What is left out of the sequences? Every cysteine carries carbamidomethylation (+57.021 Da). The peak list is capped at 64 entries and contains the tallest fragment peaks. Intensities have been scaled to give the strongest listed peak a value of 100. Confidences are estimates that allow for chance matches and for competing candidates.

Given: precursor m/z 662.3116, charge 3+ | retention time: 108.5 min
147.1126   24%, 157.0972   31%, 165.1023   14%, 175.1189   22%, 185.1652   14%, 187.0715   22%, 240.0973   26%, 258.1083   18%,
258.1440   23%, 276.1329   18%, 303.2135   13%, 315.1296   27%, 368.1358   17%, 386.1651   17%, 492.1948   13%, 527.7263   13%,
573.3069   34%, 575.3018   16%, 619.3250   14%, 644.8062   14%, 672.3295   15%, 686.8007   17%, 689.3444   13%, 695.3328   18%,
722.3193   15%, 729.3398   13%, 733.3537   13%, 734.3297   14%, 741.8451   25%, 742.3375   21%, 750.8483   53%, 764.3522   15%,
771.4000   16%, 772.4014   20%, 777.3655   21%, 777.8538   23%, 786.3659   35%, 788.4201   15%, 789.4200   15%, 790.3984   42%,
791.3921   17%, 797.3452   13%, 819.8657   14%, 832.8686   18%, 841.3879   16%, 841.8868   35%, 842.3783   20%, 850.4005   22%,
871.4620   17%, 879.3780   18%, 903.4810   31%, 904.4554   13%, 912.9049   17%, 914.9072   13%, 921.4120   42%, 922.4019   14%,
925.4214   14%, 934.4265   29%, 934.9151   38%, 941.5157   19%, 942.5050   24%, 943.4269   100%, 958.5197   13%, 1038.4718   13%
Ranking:
1. VGEQAPDFTVLTNGLEEK plus a calcium ion in place of two protons (+37.947 Da), site not determined 90%
Protein's organism: Bacillus atrophaeus
What each peak is:
ion	m/z
y1	147.11
y5	575.30
y6	689.34
y7	790.40
y8	903.48
y13++	750.85
y14++	786.37
y15++	850.40
y16++	914.91
y17++	943.43
b2	157.10
y13-H2O++	741.85
y13-NH3++	742.34
y14-H2O++	777.37
y14-NH3++	777.85
y15-H2O++	841.39
y15-NH3++	841.89
y17-H2O++	934.43
y17-NH3++	934.92
a3	258.14
internal GE	187.07
internal EQ-H2O	240.10
internal EQ	258.11
internal GEQ	315.13
internal GEQA	386.17

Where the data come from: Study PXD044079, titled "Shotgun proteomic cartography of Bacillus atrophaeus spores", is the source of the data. Taxon: Bacillus atrophaeus ATCC 9372. Recorded for this sample: strain: ATCC 9372; material: spores; extract: SDS-PAGE single band, trypsin digest. Peptides were generated by digestion with trypsin. The experiment used Q Exactive HF as its mass spectrometer.